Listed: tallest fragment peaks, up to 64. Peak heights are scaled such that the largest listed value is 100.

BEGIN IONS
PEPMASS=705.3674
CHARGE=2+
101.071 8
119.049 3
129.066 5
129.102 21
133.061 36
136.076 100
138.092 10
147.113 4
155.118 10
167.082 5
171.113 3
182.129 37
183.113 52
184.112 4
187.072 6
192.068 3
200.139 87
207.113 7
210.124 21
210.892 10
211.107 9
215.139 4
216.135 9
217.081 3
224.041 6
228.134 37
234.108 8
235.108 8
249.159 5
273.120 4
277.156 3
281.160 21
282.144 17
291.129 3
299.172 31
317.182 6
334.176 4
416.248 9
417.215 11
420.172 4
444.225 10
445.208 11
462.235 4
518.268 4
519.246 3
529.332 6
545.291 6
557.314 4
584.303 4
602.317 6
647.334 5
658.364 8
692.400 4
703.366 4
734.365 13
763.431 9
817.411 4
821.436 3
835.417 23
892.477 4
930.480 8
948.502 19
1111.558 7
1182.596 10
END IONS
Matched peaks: 133.061 (y1 +N) | 234.108 (y2 +T) | 291.129 (y3 +G) | 420.172 (y4 +E) | 519.246 (y5 +V) | 647.334 (y6 +K) | 734.365 (y7 +S) | 835.417 (y8 +T) | 948.502 (y9 +L) | 1111.558 (y10 +Y) | 1182.596 (y11 +A) | 228.134 (b2 +QV) | 299.172 (b3 +A) | 462.235 (b4 +Y) | 217.081 (y2-17) | 273.120 (y3-18) | 817.411 (y8-18) | 930.480 (y9-18) | 210.124 (b2-18) | 211.107 (b2-17) | 281.160 (b3-18) | 282.144 (b3-17) | 444.225 (b4-18) | 445.208 (b4-17) | 557.314 (b5-18) | 658.364 (b6-18) | 101.071 (a1) | 200.139 (a2) | 171.113 (internal VA) | 187.072 (internal EG) | 207.113 (internal AY-28) | 215.139 (internal LT) | 216.135 (internal SK) | 235.108 (internal AY) | 249.159 (internal YL-28) | 277.156 (internal YL) | 317.182 (internal TSK) | 334.176 (internal VAY) | 416.248 (internal TSKV) | 136.076 (immonium Y)
Top candidate: QVAYLTSKVEGTN
How sure: 0.99
Modifications: none; Elemental formula: C61H100N16O22; Precursor mass error: +0.3 ppm; Bonds covered: 11 of 12; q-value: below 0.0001; From protein: SPbeta prophage-derived stress response protein SCP1 (yorD, P68575); Location: 92-104; Taxon: Bacillus subtilis; Observed mass: 1408.720 Da; Order not shown by the fragments: Q1-V2

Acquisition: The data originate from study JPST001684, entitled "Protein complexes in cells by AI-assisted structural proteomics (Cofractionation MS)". Organism of origin: Bacillus subtilis subsp. subtilis str. 168. The protein sample was treated with trypsin for digestion. Data acquired on Q Exactive.